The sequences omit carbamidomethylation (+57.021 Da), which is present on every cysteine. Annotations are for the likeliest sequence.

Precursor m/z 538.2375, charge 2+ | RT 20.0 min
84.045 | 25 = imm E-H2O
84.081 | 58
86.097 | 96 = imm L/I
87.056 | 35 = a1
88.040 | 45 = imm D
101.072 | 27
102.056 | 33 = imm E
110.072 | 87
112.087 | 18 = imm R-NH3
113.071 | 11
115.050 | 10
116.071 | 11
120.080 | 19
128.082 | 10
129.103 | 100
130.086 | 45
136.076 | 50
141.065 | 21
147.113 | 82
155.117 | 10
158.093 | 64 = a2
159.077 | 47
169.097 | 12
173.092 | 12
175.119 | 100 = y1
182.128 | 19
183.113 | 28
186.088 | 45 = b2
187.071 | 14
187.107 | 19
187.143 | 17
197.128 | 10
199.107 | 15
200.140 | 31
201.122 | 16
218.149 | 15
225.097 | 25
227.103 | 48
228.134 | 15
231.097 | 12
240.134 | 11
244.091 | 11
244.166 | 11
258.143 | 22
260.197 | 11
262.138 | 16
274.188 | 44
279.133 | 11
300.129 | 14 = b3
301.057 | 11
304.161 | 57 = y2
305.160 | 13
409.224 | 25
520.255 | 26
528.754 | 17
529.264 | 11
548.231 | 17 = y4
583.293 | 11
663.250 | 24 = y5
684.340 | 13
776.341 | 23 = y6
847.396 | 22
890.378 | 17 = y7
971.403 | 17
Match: NANLDEDER
Estimated confidence: 99%
Modified residues: none | Formula: C41H66N14O20 | Bond coverage: 6 of 8 | Protein: Palmitoyltransferase (dhhc-3, Q95X59) | Measured neutral mass: 1074.460 Da | Residues the ladder does not order: N1-A2, E6-D7

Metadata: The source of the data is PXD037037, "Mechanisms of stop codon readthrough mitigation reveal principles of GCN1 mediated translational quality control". Species in the dataset: Caenorhabditis elegans and Homo sapiens. The digest was prepared with trypsin. Spectra were recorded on Q Exactive HF using HCD fragmentation.